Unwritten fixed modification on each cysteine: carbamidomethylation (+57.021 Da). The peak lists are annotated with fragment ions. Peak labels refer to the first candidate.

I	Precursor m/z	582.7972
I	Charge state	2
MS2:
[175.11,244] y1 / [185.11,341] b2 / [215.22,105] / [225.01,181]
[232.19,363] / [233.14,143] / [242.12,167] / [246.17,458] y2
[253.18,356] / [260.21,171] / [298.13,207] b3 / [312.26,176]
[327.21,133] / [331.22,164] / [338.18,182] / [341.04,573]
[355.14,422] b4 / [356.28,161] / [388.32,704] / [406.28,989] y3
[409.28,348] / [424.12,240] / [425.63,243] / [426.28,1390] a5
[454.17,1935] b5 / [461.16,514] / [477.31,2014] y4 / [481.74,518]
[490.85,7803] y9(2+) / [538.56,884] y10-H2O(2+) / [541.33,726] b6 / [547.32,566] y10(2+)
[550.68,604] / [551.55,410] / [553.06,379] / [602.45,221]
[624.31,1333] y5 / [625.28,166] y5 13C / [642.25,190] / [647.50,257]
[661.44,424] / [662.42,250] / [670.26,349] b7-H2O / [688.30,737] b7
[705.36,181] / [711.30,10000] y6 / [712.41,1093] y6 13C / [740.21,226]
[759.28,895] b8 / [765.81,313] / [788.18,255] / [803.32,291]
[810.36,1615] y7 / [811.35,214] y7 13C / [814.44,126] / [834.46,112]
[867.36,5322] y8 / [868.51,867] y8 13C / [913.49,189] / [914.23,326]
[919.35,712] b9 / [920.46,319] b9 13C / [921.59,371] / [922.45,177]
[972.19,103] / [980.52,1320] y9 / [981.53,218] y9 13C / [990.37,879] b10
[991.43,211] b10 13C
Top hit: AILGVSM[Oxidation]ACAR (99%)
Monoisotopic mass: 1163.5791 Da; Mass error: +0.6 ppm; Matched intensity: 80%; Taxon: Bacillus subtilis; Peptide ends: one end was not made by the enzyme; Order not fixed by the main ion series: none

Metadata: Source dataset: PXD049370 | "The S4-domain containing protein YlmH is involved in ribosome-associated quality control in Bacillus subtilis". The sample under study is from Bacillus subtilis subsp. subtilis str. 168. Experimental condition: strain: 168; material: cells; medium: LB; extract: anti-FLAG affinity pull-down, in-gel tryptic digest. The sample was digested using trypsin. MS instrument: Q Exactive Plus. Fragment m/z values are accurate only to about 0.5.